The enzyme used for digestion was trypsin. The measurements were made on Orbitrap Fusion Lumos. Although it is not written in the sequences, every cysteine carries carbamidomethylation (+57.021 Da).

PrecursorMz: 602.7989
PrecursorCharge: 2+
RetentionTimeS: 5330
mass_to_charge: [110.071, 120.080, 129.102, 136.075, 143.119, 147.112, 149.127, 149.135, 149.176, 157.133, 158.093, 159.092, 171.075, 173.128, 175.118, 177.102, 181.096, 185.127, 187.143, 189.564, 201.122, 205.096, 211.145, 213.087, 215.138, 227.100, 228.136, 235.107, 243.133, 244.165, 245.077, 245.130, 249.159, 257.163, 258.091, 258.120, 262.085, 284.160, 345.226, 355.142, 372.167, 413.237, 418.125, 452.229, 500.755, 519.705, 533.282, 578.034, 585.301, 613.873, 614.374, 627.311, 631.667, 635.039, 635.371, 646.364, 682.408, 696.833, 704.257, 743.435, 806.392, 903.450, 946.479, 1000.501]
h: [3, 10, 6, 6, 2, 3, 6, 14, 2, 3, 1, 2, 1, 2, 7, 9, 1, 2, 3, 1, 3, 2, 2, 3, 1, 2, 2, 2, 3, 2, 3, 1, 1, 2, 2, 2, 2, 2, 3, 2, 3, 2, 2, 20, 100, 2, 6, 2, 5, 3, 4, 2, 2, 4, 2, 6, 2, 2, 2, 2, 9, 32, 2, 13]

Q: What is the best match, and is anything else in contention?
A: GFPPCLGGPFR
Confidence: high

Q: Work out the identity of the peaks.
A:
| m/z | ion |
|---|---|
| 175.118 | y1 |
| 533.282 | y5 |
| 646.364 | y6 |
| 806.392 | y7 |
| 903.450 | y8 |
| 452.229 | y8^2 |
| 1000.501 | y9 |
| 500.755 | y9^2 |
| 205.096 | b2 |
| 158.093 | y1-NH3 |
| 177.102 | a2 |
| 228.136 | internal LGG |
| 245.130 | internal FP |
| 258.091 | internal PC |
| 355.142 | internal PPC |
| 120.080 | immonium F |

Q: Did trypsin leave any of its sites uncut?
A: None were missed.

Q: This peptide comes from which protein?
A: Trifunctional enzyme subunit alpha, mitochondrial (HADHA, P40939), residues 709 to 719.

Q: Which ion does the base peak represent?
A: Ion: y9^2. m/z: 500.755. Corresponds to the last 9 residues (PPCLGGPFR), charge 2+.

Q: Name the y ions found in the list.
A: y1, y5, y6, y7, y8 and y9.